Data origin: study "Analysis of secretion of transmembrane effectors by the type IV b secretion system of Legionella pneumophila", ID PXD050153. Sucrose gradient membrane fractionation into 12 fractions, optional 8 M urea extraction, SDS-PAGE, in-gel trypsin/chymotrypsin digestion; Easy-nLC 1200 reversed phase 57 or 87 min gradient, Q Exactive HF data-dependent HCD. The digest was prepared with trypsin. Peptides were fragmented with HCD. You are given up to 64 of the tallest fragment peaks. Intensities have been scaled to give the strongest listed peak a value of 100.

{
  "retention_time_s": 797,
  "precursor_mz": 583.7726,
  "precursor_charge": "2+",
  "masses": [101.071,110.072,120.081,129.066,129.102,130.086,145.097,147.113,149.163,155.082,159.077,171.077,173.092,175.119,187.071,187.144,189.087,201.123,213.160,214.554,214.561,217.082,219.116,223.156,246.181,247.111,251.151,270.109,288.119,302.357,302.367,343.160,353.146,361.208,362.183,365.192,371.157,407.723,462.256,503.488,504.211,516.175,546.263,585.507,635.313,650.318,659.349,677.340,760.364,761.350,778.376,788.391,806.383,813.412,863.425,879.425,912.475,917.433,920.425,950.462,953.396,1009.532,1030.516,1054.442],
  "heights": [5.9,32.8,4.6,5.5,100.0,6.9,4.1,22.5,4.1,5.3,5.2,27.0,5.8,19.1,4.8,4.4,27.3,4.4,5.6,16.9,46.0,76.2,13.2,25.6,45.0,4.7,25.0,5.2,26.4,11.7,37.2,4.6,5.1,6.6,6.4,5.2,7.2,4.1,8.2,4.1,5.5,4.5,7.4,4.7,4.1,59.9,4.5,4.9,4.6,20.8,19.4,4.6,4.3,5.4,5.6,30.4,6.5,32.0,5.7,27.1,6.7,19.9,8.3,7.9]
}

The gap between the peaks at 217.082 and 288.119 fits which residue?
Gap: 71.037 | Match: alanine (A) | Residue mass: 71.037

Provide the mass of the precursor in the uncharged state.
It is 1165.531 Da, since (m/z − 1.00728) × 2 gives that value.

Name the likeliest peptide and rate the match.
{"TDATQGMTDVK": 0.99}

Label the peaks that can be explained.
y1-H2O	129.102
b2	217.082
y6	650.318
y2	246.181
y8	879.425
a2	189.087
y9	950.462
b3	288.119
y1	147.113
y7-NH3	761.350
y7	778.376
y4	462.256
b4-H2O	371.157
y1-NH3	130.086
y3	361.208
imm(Q)	101.071
b3-H2O	270.109
y7-H2O	760.364